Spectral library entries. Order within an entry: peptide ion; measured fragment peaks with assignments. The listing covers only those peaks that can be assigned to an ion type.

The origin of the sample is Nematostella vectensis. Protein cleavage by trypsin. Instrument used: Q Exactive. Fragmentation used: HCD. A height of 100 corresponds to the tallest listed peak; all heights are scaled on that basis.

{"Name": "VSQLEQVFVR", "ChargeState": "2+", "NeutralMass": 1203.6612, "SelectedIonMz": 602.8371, "mz": [84.045, 86.097, 101.071, 102.055, 120.081, 159.113, 169.098, 175.119, 187.108, 215.138, 216.098, 242.150, 243.133, 274.187, 297.155, 315.166, 329.183, 421.256, 500.783, 520.326, 760.401, 777.425, 890.508, 1018.571, 1105.599], "y": [33, 100, 81, 12, 30, 17, 7, 37, 17, 17, 33, 6, 12, 13, 27, 14, 11, 30, 30, 18, 14, 60, 61, 11, 11], "label": ["Imm-E-H2O", "Imm-L/I", "Imm-Q", "Imm-E", "Imm-F", "a2", "b2-H2O", "y1", "b2", "internal LE-CO", "internal SQ", "internal QL", "internal LE", "y2", "b3-H2O", "b3", "internal SQL", "y3", "y8-H2O++", "y4", "y6-NH3", "y6", "y7", "y8", "y9"]}
Conf.: 0.99